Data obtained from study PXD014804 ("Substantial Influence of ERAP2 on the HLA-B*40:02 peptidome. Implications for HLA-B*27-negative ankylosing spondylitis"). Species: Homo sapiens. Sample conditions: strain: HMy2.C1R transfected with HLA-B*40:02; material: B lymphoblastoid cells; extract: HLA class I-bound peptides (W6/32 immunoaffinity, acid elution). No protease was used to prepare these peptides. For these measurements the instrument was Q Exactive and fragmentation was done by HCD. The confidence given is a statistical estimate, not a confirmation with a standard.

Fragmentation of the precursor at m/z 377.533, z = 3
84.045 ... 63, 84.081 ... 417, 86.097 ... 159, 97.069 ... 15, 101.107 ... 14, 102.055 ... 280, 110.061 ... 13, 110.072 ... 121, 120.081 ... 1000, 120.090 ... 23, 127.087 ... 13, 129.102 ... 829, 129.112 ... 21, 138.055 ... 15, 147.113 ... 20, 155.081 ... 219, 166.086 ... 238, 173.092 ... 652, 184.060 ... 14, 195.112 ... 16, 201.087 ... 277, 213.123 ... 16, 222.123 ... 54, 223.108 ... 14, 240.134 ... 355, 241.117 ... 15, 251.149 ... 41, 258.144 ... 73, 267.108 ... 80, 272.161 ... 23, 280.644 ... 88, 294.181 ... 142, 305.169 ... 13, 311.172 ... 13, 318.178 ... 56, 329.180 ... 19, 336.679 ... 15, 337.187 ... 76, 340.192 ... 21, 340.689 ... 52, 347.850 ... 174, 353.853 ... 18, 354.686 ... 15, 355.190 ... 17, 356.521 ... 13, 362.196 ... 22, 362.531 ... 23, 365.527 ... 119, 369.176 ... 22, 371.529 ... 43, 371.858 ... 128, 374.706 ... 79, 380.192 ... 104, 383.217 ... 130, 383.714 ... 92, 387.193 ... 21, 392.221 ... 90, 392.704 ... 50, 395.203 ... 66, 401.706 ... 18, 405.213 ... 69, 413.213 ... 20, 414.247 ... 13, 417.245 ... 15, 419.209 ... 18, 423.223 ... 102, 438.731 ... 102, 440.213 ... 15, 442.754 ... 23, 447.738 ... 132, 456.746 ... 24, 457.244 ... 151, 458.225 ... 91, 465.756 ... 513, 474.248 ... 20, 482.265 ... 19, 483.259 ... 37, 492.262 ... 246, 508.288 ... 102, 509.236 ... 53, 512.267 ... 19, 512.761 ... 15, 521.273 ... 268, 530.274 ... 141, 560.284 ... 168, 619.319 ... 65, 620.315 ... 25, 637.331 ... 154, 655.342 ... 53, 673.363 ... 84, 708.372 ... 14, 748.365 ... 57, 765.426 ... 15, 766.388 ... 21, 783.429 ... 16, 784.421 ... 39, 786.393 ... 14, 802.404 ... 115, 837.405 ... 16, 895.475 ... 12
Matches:
1) AEKELHEKF, 99%
Modifications: none
Theoretical neutral mass: 1129.5768 Da
Intensity explained: 66%
Bond coverage: 8 of 8
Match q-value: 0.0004
Stretches of unproven order: none
What each peak is:
  84.045 E-H2O immonium
  84.081 K-NH3 immonium
  86.097 L/I immonium
  101.107 K immonium
  102.055 E immonium
  110.072 H immonium
  120.081 F immonium
  166.086 y1
  173.092 a2
  201.087 b2
  240.134 int. EK-H2O
  251.149 int. LH
  258.144 int. EK
  267.108 int. HE
  280.644 y4²⁺
  294.181 y2
  311.172 b3-H2O
  329.180 b3
  337.187 y5²⁺
  353.853 y8³⁺
  354.686 b6²⁺
  371.529 prec-H2O³⁺
  371.858 prec-NH3³⁺
  380.192 int. ELH
  392.704 y6-H2O²⁺
  395.203 int. HEK
  401.706 y6²⁺
  405.213 y3-H2O
  419.209 b7²⁺
  423.223 y3
  440.213 b4-H2O
  456.746 y7-H2O²⁺
  457.244 y7-NH3²⁺
  458.225 b4
  465.756 y7²⁺
  474.248 b8-H2O²⁺
  483.259 b8²⁺
  508.288 int. KELH
  509.236 int. ELHE
  521.273 y8-H2O²⁺
  530.274 y8²⁺
  560.284 y4
  673.363 y5
  708.372 b6
  802.404 y6
  837.405 b7